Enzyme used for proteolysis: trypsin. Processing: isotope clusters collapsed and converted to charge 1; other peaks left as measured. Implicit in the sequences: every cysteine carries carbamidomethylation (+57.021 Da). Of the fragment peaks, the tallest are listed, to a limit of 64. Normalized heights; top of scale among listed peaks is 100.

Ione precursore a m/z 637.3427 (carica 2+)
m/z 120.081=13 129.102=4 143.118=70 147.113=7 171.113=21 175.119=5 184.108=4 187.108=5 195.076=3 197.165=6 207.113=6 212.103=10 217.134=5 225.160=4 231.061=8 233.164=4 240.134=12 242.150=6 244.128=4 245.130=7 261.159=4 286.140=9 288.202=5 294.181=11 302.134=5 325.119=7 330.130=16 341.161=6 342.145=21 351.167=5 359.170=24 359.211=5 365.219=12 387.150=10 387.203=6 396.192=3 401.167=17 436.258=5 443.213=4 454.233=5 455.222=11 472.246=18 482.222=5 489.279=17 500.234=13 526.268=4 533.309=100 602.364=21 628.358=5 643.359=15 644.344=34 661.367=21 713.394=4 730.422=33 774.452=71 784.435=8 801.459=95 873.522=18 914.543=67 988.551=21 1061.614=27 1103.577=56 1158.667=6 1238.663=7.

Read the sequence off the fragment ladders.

The precursor ion (m/z 637.3427, charge 2+) has a neutral mass of 1272.671 Da.

The y ions, taken from the C-terminus, build up from water plus a proton (19.018):
y1 147.113: +128.095 = K
y2 294.181: +147.068 = F
y3 365.219: +71.038 = A
y4 436.258: +71.039 = A
y5 533.309: +97.051 = P
y6 661.367: +128.058 = Q
y7 774.452: +113.085 = L/I
y8 873.522: +99.070 = V
y9 988.551: +115.029 = D
y10 1103.577: +115.026 = D
Remainder from the last y ion to MH+: 170.10 = a gap consistent with A + V, or G + L/I

The b-ion series, read from the N-terminus, with a start of 1.007 (one proton):
b2 171.113: +170.106 = a gap consistent with A + V, or G + L/I
b3 286.140: +115.027 = D
b4 401.167: +115.027 = D
b5 500.234: +99.067 = V

These steps get as far as [170.106]DDVLQPAAFK, leaving the gaps open. I and L are not distinguished.

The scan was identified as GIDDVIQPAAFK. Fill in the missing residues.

170.106 = GI (calculated 170.106)
The whole peptide comes to 1272.671 Da, against 1272.671 measured.

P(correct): 99%
What each peak is: [(120.081, "imm. F"), (129.102, "y1-H2O"), (143.118, "a2"), (147.113, "y1"), (171.113, "b2"), (231.061, "internal-DD"), (240.134, "internal-PAA"), (242.150, "internal-IQ"), (286.140, "b3"), (294.181, "y2"), (330.130, "internal-DDV"), (365.219, "y3"), (387.203, "internal-PAAF"), (401.167, "b4"), (436.258, "y4"), (443.213, "internal-IDDV"), (482.222, "b5-H2O"), (500.234, "b5"), (533.309, "y5"), (644.344, "y6-NH3"), (661.367, "y6"), (774.452, "y7"), (873.522, "y8"), (988.551, "y9"), (1103.577, "y10")]